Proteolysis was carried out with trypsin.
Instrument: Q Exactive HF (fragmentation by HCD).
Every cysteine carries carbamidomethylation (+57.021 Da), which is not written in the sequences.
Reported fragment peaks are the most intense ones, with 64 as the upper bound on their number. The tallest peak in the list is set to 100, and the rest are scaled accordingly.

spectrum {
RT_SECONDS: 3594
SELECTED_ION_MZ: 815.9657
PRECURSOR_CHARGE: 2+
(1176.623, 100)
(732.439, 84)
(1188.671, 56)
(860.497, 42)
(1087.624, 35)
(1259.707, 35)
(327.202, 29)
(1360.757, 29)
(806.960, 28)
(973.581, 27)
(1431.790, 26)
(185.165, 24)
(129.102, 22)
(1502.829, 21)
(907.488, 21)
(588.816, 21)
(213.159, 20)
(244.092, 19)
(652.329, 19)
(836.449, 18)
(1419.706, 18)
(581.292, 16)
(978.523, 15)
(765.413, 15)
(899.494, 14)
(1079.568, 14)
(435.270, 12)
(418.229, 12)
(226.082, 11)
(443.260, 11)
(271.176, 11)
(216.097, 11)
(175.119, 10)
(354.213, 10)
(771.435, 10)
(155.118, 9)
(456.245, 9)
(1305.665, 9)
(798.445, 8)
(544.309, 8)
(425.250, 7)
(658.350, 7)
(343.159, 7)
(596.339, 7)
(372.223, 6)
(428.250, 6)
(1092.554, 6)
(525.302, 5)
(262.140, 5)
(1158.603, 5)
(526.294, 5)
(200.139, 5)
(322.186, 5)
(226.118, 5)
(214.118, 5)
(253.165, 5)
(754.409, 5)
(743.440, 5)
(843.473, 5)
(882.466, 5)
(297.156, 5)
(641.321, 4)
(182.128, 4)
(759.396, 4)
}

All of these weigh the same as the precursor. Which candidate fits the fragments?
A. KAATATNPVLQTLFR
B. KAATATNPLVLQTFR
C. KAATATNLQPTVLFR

C (KAATATNLQPTVLFR).

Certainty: very high, 99%
Interpreted peaks: y1 = 175.119 | b2-H2O = 182.128 | b2 = 200.139 | TN internal = 216.097 | QP internal = 226.118 | b3-H2O = 253.165 | b3 = 271.176 | y2 = 322.186 | b4-H2O = 354.213 | b4 = 372.223 | b5-H2O = 425.250 | y3 = 435.270 | b5 = 443.260 | b6-H2O = 526.294 | b6 = 544.309 | b7-NH3 = 641.321 | b7 = 658.350 | y6 = 732.439 | a8 = 743.440 | b8-NH3 = 754.409 | b8 = 771.435 | prec-H2O²⁺ = 806.960 | y7-NH3 = 843.473 | y7 = 860.497 | b9-NH3 = 882.466 | b9 = 899.494 | y8 = 973.581 | y9 = 1087.624 | y10 = 1188.671 | y11 = 1259.707 | y12 = 1360.757 | y13 = 1431.790 | y14 = 1502.829
Looks chimeric with: IVNEPTAAALAYGVDK (2+, m/z 816.43): b2 = 213.159 | y2 = 262.140 | b3 = 327.202 | y4 = 418.229 | b4 = 456.245 | y5 = 581.292 | y6 = 652.329 | y7 = 765.413 | y8 = 836.449 | y9 = 907.488 | y10 = 978.523 | y11 = 1079.568 | y12 = 1176.623 | y13 = 1305.665 | y14 = 1419.706